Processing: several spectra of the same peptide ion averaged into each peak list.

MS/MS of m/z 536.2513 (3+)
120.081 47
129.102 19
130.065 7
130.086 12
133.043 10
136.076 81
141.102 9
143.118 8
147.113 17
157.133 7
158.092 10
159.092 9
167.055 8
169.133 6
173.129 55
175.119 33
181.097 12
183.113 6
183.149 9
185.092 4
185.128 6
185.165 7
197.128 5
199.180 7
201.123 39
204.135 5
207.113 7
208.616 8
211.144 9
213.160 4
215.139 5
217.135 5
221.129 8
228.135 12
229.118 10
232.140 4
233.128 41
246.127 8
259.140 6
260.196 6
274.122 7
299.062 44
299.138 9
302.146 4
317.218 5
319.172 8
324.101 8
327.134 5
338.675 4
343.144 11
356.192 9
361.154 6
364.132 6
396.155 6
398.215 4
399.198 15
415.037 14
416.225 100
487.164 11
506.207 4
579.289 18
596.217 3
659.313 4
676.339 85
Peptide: YYC[Carbamidomethyl]LSMLPYPSGR - 0.99
Molecular formula: C73H107N17O20S2; Theoretical neutral mass: 1605.7320 Da; Explained intensity: 60%; Bond coverage: 8 of 12; Protein match: Leucine--tRNA ligase (leuS, P07813); Order not fixed by the main ion series: L4-L7
Peak annotations: 175.119 is y_1 | 232.140 is y_2 | 319.172 is y_3 | 416.225 is y_4 | 208.616 is y_4++ | 579.289 is y_5 | 676.339 is y_6 | 338.675 is y_6++ | 327.134 is b_2 | 487.164 is b_3 | 158.092 is y_1-NH3 | 302.146 is y_3-NH3 | 398.215 is y_4-H2O | 399.198 is y_4-NH3 | 659.313 is y_6-NH3 | 299.138 is a_2 | 173.129 is internal LS-CO | 183.113 is internal LS-H2O | 183.149 is internal LP-CO | 185.092 is internal PS | 201.123 is internal LS | 211.144 is internal LP | 246.127 is internal C[Carbamidomethyl]L-CO | 274.122 is internal C[Carbamidomethyl]L | 324.101 is internal YC[Carbamidomethyl] | 343.144 is internal C[Carbamidomethyl]LS-H2O | 361.154 is internal C[Carbamidomethyl]LS | 133.043 is immonium C(cam) | 136.076 is immonium Y

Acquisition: Organism of origin: Escherichia coli. Ion dissociation was performed by HCD.